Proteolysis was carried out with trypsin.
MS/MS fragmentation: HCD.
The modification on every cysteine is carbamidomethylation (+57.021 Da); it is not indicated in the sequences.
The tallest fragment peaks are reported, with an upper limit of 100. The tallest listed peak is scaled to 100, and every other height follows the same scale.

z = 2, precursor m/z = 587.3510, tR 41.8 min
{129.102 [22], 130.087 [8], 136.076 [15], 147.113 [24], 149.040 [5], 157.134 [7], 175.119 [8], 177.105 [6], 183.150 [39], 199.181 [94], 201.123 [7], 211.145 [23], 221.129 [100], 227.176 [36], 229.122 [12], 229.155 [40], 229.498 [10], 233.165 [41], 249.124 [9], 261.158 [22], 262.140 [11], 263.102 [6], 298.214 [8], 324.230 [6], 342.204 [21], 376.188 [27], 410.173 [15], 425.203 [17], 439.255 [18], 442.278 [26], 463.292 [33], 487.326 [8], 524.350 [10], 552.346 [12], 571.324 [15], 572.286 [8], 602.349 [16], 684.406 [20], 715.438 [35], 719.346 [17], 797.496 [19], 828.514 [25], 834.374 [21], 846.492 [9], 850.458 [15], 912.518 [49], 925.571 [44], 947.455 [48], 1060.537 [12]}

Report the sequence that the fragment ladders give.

Since the precursor at m/z 587.3510 has charge 2+, its neutral mass is 1172.687 Da.

y fragments, read from the C-terminus, starting with one water and one proton (19.018):
y1 147.113: +128.095 = K
y2 261.158: +114.045 = N
y4 487.326: +226.168 = a mass that would fit L/I + L/I
y5 602.349: +115.023 = D
y6 715.438: +113.089 = L/I
y8 925.571: +210.133 = maybe L/I + P; order not shown
Delta (MH+ - last y): 248.12 = maybe F + T; order not shown

These singly charged ions give only part of the sequence: <248.12><210.133>LD<226.168>NK. Read L as L or I.

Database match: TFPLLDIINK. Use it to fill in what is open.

TF weighs 248.116, for the gap of 248.12.
PL weighs 210.137, for the gap of 210.133.
II weighs 226.168, for the gap of 226.168.
The whole peptide comes to 1172.681 Da, against 1172.687 measured.

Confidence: 0.99
Peak annotations: a2 = 221.129, y8 = 925.571, y6 = 715.438, y8 2+ = 463.292, y1 = 147.113, y1-H2O = 129.102, y2 = 261.158, int LLD = 342.204, int PLLD = 439.255, y5 = 602.349, b2 = 249.124, y1-NH3 = 130.087, y4 = 487.326, int PLL = 324.230